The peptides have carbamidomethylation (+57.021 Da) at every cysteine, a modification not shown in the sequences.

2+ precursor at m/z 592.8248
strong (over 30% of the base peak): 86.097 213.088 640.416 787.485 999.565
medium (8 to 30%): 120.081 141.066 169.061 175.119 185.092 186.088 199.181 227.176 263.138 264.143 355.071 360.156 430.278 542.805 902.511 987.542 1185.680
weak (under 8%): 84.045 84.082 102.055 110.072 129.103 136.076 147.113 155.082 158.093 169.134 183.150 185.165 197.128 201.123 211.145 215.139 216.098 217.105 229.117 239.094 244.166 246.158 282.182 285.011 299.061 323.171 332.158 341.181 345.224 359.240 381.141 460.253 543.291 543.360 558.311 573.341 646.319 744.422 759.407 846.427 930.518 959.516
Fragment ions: 175.119 is y1; 246.158 is y2; 359.240 is y3; 430.278 is y4; 543.360 is y5; 640.416 is y6; 787.485 is y7; 902.511 is y8; 999.565 is y9; 186.088 is b2; 169.061 is b2-NH3; 381.141 is b4-NH3; 158.093 is a2; 183.150 is int(PI-CO); 185.092 is int(PD-CO); 211.145 is int(PI); 213.088 is int(PD); 282.182 is int(PIA); 360.156 is int(PDF); 86.097 is imm. L/I; 120.081 is imm. F
Peptide candidates:
- ANPDFPIAIAR [0.99]
Calculated mass: 1183.6350 Da
Precursor error: +0.1 ppm
Explained intensity: 64%
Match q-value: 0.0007
Stretches of unproven order: A1-N2

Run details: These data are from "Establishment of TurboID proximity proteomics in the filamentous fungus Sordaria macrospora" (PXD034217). The sample was obtained from Sordaria macrospora. Conditions of this sample: material: mycelium; medium: Sordaria Westergaard's medium with 50 nM biotin and 40 mg/L arginine; time: 4 days growth; treatment: biotin boost 10 µM, 30 min; extract: biotin affinity purification (Strep-Tactin). Proteins were proteolysed with trypsin. MS/MS acquired on Q Exactive HF. Peaks come from MaxQuant's processed lists, in which most multiply charged fragments are given as 1+.